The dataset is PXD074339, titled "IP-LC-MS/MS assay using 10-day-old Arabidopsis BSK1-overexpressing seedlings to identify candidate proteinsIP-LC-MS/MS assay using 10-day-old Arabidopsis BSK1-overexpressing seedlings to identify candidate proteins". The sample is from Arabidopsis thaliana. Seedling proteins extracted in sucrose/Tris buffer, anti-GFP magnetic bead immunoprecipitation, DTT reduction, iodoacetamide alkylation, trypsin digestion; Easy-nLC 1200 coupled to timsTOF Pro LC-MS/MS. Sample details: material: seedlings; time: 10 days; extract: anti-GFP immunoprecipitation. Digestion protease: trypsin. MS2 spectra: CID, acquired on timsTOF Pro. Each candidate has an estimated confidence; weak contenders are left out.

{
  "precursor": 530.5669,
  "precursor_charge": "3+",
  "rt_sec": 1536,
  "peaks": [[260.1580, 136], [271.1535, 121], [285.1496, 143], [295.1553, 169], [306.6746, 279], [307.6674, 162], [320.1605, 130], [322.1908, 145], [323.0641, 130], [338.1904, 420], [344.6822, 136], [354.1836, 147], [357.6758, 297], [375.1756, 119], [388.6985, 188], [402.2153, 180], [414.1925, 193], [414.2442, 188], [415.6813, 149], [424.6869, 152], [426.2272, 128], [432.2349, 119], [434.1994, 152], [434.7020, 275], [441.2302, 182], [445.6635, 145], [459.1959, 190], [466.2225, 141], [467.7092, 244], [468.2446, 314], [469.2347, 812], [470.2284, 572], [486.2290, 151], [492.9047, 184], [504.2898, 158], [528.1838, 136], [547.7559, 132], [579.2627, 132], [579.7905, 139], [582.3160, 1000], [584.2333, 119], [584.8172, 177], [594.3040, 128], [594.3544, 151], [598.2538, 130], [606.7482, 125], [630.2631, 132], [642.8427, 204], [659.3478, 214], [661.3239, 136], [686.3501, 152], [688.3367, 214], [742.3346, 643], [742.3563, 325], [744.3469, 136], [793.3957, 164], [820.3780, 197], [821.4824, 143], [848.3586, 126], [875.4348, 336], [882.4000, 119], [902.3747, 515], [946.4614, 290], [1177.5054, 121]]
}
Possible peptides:
* HGKYMAC[Carbamidomethyl]C[Carbamidomethyl]LMYR, probability 0.90
Modifications: carbamidomethylation on C7 and carbamidomethylation on C8 | Elemental formula: C67H104N20O17S4 | Theoretical neutral mass: 1588.6771 Da | Precursor mass error: +1.1 ppm | Backbone bonds with an ion: 5 of 11 | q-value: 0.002 | Order not fixed by the main ion series: H1-A6, Y11-R12
Explained peaks:
mz,ion
338.1904,y2+
469.2347,y3+
582.3160,y4+
742.3346,y5+
902.3747,y6+
688.3367,b6+
848.3586,b7+
424.6869,b7++
468.2446,b4-H2O+
415.6813,b7-H2O++